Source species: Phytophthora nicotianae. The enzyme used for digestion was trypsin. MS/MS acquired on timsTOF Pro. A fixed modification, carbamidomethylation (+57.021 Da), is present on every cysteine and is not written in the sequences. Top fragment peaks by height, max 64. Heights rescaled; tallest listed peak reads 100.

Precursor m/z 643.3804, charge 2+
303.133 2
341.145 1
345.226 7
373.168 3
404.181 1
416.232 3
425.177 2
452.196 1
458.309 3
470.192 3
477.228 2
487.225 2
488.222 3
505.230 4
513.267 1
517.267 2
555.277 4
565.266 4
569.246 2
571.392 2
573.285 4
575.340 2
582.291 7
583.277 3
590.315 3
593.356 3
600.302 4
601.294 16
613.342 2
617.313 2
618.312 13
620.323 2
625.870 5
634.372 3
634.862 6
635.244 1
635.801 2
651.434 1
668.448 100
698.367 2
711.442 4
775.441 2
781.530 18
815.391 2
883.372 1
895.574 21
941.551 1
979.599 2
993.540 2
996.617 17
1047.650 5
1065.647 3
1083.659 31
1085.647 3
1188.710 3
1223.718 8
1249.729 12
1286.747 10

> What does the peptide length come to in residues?
12 residues long.

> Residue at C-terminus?
R, that is, arginine.

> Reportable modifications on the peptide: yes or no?
Nope.

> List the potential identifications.
  TTSTNLPLIGLR (prob. 0.99)

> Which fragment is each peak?
STN internal 303.133; y3 345.226; b4-H2O 373.168; TSTN internal 404.181; y4 458.309; a5 477.228; b5 505.230; y5 571.392; a6 590.315; b6-H2O 600.302; b6 618.312; precursor-H2O^2 634.372; precursor-NH3^2 634.862; y6 668.448; y7 781.530; y8 895.574; y9-NH3 979.599; y9 996.617; y10-H2O 1065.647; y10 1083.659

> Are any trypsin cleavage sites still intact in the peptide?
No.

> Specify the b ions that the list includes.
b5 and b6.